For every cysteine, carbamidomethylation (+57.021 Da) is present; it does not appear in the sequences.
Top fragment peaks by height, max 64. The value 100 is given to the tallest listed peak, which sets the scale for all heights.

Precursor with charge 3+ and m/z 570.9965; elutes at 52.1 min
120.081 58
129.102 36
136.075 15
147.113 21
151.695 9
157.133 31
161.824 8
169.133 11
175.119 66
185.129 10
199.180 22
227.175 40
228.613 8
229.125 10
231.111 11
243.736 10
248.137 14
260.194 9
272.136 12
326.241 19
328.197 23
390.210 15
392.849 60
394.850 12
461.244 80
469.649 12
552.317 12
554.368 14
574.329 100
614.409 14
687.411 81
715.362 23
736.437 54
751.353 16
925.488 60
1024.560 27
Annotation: 175.119 -> y1 +R, 390.210 -> y3 +TN, 461.244 -> y4 +A, 574.329 -> y5 +L, 687.411 -> y6 +I, 185.129 -> b2 +AL, 715.362 -> b7, 925.488 -> b9 +PI, 1024.560 -> b10 +V, 272.136 -> y2-17, 157.133 -> a2, 199.180 -> internal IL-28, 227.175 -> internal IL, 326.241 -> internal IVI
Best hit: ALESDKAPIVILATNR
Match confidence: high
Mods: none | Calculated monoisotopic mass: 1709.9676 Da | Precursor mass error: +0.1 ppm | Intensity explained: 57% | Residues the ladder does not order: A1-L2, E3-A7, P8-I9, T14-N15

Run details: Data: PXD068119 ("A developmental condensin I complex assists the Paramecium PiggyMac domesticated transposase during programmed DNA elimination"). Organism of origin: Paramecium tetraurelia. The sample was digested using trypsin. Instrument | timsTOF Pro 2.